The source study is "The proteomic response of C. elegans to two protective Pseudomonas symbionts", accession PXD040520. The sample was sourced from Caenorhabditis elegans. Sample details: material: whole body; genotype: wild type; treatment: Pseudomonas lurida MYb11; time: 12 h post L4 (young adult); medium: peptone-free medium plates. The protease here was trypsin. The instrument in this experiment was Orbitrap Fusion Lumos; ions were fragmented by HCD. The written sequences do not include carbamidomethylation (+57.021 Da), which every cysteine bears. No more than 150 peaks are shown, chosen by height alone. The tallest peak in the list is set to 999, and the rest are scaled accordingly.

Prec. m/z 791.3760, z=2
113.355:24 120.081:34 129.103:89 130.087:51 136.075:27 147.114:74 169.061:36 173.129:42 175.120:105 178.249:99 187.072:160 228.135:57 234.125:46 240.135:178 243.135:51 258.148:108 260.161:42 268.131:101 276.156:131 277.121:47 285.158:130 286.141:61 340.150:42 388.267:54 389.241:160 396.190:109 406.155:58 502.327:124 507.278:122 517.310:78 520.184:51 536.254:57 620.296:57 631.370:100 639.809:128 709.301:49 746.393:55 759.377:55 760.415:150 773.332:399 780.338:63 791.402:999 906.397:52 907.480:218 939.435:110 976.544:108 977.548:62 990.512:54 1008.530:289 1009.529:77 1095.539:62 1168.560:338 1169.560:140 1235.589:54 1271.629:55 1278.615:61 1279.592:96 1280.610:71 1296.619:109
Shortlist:
  EGVQCTFEELIEK	99%
Modified residues: only the fixed ones; Chemical formula: C68H108N16O25S; Calculated mass: 1580.7392 Da; Explained intensity: 50%; Bonds covered: 11 of 12; Protein: Ras-related protein Rab-18 (rab-18, Q8MXS1); Location: 159-171
Matched peaks: 120.081 = immonium F; 129.103 = y1-H2O; 130.087 = y1-NH3; 147.114 = y1; 169.061 = b2-H2O; 187.072 = b2; 228.135 = int(VQ); 243.135 = int(EL); 258.148 = a3; 268.131 = b3-H2O; 276.156 = y2; 277.121 = int(FE); 285.158 = int(GVQ); 286.141 = b3; 389.241 = y3; 396.190 = b4-H2O; 502.327 = y4; 631.370 = y5; 639.809 = y10-H2O++; 760.415 = y6; 907.480 = y7; 990.512 = y8-H2O; 1008.530 = y8; 1009.529 = y8 13C; 1168.560 = y9; 1169.560 = y9 13C; 1278.615 = y10-H2O; 1279.592 = y10-NH3; 1296.619 = y10